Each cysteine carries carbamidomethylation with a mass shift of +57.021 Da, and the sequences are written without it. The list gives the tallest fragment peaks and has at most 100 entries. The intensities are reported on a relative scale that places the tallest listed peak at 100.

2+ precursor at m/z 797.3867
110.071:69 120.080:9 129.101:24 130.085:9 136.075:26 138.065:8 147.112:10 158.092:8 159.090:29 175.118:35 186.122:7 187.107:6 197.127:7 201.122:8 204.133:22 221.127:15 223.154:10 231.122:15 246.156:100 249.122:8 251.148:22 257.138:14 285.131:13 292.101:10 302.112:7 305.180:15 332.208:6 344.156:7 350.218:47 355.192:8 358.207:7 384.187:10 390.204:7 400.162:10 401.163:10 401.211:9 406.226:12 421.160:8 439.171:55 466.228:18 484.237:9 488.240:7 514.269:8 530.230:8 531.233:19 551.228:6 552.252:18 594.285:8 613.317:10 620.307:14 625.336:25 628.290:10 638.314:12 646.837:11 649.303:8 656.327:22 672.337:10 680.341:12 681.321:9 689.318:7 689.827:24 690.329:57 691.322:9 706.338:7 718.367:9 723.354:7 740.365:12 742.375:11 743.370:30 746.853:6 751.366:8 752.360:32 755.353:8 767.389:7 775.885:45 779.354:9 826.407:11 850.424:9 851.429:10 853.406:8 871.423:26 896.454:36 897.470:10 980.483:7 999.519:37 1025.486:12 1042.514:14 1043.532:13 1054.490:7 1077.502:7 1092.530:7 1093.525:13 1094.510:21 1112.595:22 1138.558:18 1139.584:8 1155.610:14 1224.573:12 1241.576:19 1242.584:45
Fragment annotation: 110.071 [immonium H] | 439.171 [b3] | 175.118 [y1] | 743.370 [y7] | 159.090 [immonium W] | 871.423 [y8] | 656.327 [y6] | 552.252 [b4] | 1155.610 [y10] | 1042.514 [y9] | 638.314 [y6-18] | 1025.486 [y9-17] | 646.837 [y11^2] | 384.187 [y3-17] | 401.211 [y3] | 421.160 [b3-18] | 158.092 [y1-17] | 853.406 [y8-18] | 488.240 [y4] | 723.354 [b5] | 706.338 [b5-17] | 302.112 [b2]
Candidate: DWHLK[Carbamyl]QSPASPER
Conf.: 0.90
Mods: carbamylation on K5
Mass error: -6.7 ppm
Cleavages seen: 9 of 12
Taxon: Homo sapiens
Order not shown by the fragments: D1-W2, P8-A9, P11-E12

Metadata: Taxon: Homo sapiens. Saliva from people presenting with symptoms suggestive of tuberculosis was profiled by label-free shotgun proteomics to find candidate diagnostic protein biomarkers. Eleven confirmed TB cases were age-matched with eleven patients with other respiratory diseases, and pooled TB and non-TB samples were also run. The sample: material: saliva. The digestion used trypsin. MS2 spectra: HCD, acquired on Q Exactive.